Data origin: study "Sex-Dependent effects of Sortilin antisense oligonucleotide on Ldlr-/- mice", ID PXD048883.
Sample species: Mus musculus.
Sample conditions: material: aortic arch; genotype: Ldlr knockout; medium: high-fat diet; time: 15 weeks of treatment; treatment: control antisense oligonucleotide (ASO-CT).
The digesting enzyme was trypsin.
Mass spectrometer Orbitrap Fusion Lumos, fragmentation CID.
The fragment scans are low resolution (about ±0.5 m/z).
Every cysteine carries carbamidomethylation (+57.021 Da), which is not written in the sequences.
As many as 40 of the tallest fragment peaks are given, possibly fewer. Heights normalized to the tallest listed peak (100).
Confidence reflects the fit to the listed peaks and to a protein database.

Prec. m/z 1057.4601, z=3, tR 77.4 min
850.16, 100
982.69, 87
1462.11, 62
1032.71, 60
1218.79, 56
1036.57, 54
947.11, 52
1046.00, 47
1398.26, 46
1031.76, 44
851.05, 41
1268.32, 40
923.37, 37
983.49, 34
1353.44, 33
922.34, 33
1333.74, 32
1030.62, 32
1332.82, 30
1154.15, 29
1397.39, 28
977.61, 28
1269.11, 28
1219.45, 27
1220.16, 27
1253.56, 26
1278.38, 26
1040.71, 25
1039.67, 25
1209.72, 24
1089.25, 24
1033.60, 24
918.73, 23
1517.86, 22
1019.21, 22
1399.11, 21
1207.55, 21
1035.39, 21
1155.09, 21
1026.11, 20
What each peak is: 923.37 = y7 | 1036.57 = y8 | 1253.56 = y10 | 850.16 = y14^2 | 918.73 = y15^2 | 947.11 = y16^2 | 982.69 = y17^2 | 1031.76 = y18^2 | 1154.15 = y20^2 | 1218.79 = y21^2 | 1268.32 = y22^2 | 1332.82 = y23^2 | 1397.39 = y24^2 | 1462.11 = y25^2 | 1207.55 = b10 | 1278.38 = b11 | 1209.72 = y21-H2O^2
Call: M(+15.99)TEEEVEMLVAGHEDSNGCIN(+0.98)YEELVR
Posterior probability: 85%
Alternatives: M(+15.99)TEEEVEMLVAGHEDSN(+0.98)GCINYEELVR 5%
The peaks do not settle the modification site.
Elemental formula: C130H204N34O52S3
Theoretical neutral mass: 3169.3526 Da
Precursor error: +1.9 ppm
Explained intensity: 52%
Bonds covered: 14 of 26
Measured neutral mass: 3169.358 Da